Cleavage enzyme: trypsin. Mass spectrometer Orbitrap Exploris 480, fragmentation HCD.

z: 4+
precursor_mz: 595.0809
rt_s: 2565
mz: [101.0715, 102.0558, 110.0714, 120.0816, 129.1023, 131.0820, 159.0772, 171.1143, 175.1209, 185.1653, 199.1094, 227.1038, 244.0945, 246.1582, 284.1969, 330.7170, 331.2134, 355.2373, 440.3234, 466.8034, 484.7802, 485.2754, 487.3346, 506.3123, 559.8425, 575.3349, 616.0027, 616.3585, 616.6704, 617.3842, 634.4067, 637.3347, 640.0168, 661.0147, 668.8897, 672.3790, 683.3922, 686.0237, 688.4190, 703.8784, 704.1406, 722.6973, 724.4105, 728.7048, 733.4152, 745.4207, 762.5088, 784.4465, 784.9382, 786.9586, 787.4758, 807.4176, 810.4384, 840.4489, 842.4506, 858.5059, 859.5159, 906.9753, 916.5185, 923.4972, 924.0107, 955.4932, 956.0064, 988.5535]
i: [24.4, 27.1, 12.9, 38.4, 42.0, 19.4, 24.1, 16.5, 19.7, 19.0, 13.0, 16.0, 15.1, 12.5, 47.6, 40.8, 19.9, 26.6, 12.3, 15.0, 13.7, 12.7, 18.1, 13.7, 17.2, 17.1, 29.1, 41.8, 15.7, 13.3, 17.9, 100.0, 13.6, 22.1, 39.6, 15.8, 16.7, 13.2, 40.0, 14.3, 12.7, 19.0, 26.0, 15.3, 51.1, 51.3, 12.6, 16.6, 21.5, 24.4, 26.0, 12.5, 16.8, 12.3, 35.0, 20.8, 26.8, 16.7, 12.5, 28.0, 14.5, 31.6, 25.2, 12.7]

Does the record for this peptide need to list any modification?
Yes, record oxidation on M9.

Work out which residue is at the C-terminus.
R, that is, arginine.

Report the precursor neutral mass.
2376.294 Da, calculated as (m/z − 1.00728) × 4.

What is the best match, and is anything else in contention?
LGLLAPEAM(ox)EFAGEGLKKFLAR, probability 99%

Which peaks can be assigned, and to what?
637.3347: y17+++ | 733.4152: y13++ | 284.1969: b3 | 668.8897: y12++ | 120.0816: immonium F | 842.4506: y15++ | 955.4932: y17++ | 923.4972: y17-CH4SO++ | 102.0558: immonium E | 355.2373: int(GLLA) | 724.4105: y13-H2O++ | 661.0147: y18+++ | 175.1209: y1 | 634.4067: y5 | 559.8425: y10++ | 906.9753: y16++ | 171.1143: b2 | 244.0945: int(GEG) | 466.8034: y8++ | 506.3123: y4 | 617.3842: y5-NH3 | 762.5088: y6 | 246.1582: y2

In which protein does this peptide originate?
Carbon monoxide dehydrogenase (SAMN02745219_00985, A0A1M6DNM0, Desulfofundulus thermosubterraneus), residues 506 to 527.

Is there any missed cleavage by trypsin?
Missed cleavage count: 2; located after K17 and K18.

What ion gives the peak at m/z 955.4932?
Peak at m/z 955.4932, assigned y17++: the last 17 residues (PEAMEFAGEGLKKFLAR), charge 2+.